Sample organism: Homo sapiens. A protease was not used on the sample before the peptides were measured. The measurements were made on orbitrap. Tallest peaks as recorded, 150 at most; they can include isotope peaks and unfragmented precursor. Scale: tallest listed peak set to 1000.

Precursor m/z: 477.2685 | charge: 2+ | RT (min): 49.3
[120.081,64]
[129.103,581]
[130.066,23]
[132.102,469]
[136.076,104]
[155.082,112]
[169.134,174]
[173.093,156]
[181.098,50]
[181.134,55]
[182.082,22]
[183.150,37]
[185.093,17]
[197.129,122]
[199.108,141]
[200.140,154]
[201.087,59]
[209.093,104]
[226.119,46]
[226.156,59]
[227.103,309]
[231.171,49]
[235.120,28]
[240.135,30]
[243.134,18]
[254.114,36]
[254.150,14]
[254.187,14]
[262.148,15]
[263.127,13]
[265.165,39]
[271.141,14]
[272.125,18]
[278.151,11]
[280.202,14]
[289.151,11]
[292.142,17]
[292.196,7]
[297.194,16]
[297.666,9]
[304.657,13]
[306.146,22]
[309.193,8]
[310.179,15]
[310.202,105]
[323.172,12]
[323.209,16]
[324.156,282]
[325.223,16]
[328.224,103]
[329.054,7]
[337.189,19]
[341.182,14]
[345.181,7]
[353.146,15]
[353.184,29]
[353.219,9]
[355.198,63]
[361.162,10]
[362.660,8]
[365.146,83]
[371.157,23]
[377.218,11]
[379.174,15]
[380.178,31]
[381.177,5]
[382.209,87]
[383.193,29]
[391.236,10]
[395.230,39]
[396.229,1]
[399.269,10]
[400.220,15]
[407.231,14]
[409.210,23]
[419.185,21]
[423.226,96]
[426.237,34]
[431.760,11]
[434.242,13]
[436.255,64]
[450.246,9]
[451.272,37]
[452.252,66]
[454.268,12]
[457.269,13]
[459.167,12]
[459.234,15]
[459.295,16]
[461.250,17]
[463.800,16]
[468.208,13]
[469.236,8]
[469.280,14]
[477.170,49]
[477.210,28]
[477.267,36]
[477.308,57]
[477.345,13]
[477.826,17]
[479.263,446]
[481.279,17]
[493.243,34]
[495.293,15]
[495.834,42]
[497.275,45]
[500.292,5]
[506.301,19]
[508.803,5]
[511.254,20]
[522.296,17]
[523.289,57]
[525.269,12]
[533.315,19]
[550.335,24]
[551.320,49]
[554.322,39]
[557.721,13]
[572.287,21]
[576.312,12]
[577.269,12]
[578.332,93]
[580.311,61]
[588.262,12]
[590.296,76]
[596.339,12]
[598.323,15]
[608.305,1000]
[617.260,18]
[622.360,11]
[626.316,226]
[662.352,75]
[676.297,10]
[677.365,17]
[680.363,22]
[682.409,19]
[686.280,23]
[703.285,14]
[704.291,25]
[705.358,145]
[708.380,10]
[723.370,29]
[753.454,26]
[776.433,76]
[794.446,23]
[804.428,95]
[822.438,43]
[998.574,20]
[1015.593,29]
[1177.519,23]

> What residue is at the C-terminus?
Leucine or isoleucine, symbol L/I.

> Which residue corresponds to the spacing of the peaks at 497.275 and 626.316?
The separation is 129.041, consistent with glutamate (E) at residue mass 129.043.

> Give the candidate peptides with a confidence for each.
EAAKPEPVI - 0.99

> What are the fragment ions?
132.102 (y1); 169.134 (internal-PV-CO); 173.093 (a2); 197.129 (internal-PV); 199.108 (internal-PE-CO); 200.140 (internal-AK); 201.087 (b2); 209.093 (internal-PE-H2O); 226.156 (internal-KP); 227.103 (internal-PE); 231.171 (y2); 240.135 (b5-H2O++); 254.114 (b3-H2O); 272.125 (b3); 297.194 (internal-AKP); 304.657 (b6-H2O++); 306.146 (internal-PEP-H2O); 324.156 (internal-PEP); 328.224 (y3); 337.189 (internal-KPE-H2O); 353.184 (b7-H2O++); 355.198 (internal-KPE); 382.209 (b4-H2O); 383.193 (b4-NH3); 400.220 (b4); 423.226 (internal-PEPV); 426.237 (internal-AKPE); 452.252 (internal-KPEP); 457.269 (y4); 469.280 (a5); 477.267 (prec++); 479.263 (b5-H2O); 497.275 (b5); 554.322 (y5); 598.323 (a6); 608.305 (b6-H2O); 626.316 (b6); 682.409 (y6); 705.358 (b7-H2O); 723.370 (b7); 753.454 (y7); 794.446 (a8); 804.428 (b8-H2O); 822.438 (b8)